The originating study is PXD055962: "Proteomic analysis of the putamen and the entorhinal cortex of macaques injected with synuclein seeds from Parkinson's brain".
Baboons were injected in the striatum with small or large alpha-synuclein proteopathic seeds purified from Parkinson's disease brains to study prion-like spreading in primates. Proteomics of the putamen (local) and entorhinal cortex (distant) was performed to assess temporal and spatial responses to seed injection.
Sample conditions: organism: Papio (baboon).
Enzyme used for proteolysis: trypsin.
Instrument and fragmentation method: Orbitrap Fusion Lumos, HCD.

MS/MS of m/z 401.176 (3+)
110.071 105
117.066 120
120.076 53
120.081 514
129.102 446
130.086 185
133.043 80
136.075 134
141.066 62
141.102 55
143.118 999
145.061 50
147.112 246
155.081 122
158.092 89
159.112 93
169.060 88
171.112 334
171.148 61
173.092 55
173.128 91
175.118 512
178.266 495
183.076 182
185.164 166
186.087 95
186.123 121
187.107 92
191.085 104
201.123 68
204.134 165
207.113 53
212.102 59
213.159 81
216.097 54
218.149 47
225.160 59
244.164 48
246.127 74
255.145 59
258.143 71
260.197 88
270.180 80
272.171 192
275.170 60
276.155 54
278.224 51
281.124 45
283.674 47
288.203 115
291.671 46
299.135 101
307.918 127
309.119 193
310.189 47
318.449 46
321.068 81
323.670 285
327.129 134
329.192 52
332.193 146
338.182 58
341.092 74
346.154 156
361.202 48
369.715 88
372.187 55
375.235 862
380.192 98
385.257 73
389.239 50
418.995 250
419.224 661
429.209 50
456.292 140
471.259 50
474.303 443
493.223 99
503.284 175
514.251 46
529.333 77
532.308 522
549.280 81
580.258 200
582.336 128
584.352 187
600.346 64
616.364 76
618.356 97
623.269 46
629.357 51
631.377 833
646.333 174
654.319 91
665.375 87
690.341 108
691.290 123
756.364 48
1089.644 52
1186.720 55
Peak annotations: 147.112 [y1 +K] | 260.197 [y2 +I] | 580.258 [y4 +C(cam)C(cam)] | 186.123 [b2 +KG] | 346.154 [b3 +C(cam)] | 493.223 [b4 +F] | 129.102 [y1-H2O] | 130.086 [y1-NH3] | 691.290 [y5-H2O] | 120.081 [F immonium] | 133.043 [C(cam) immonium]
Plausible peptides: {"KGC(cam)FEC(cam)C(cam)IK": "90%"}
Molecular formula: C49H80N14O15S3
Monoisotopic mass: 1200.5090 Da
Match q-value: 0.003
Order not shown by the fragments: K1-G2